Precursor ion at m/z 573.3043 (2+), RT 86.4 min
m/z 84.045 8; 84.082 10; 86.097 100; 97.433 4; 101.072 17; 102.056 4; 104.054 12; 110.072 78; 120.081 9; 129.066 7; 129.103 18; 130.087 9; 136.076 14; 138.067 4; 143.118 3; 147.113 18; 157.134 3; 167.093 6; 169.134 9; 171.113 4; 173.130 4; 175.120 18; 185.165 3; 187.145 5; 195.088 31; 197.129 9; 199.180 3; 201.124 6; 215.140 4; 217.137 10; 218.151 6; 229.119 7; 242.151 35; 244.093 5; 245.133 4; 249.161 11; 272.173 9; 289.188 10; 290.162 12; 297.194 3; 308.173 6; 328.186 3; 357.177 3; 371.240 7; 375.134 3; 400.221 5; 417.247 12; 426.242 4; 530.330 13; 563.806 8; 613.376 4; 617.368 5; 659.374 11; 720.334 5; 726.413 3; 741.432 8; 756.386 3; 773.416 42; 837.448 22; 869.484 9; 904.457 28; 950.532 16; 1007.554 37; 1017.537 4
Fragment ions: 147.113: y1 +K | 218.151: y2 +A | 289.188: y3 +A | 417.247: y4 +Q | 530.330: y5 +I | 659.374: y6 +E | 773.416: y7 +N | 904.457: y8 +M | 1017.537: y9 +L | 129.066: b2 +GA | 242.151: b3 +L | 129.103: y1-H2O | 130.087: y1-NH3 | 201.124: y2-NH3 | 400.221: y4-NH3 | 756.386: y7-NH3 | 101.072: a2 | 217.137: internal LM-CO | 244.093: internal NE | 245.133: internal LM | 357.177: internal NEI | 375.134: internal MNE | 84.045: E-H2O immonium | 84.082: K-NH3 immonium | 86.097: L/I immonium | 102.056: E immonium | 104.054: M immonium
Call: GALMNEIQAAK
Estimated confidence: near certain
Modified residues: none | Elemental formula: C48H84N14O16S | Calculated mass: 1144.5910 Da | Precursor mass error: +2.6 ppm | Intensity explained: 51% | Bond coverage: 9 of 10 | Residues the ladder does not order: G1-A2

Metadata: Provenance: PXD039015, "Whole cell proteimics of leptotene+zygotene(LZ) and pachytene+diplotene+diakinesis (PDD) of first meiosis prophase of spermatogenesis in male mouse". Organism: Mus musculus. Peptides were produced with trypsin as the protease. Instrument: Q Exactive Plus; fragmentation: HCD.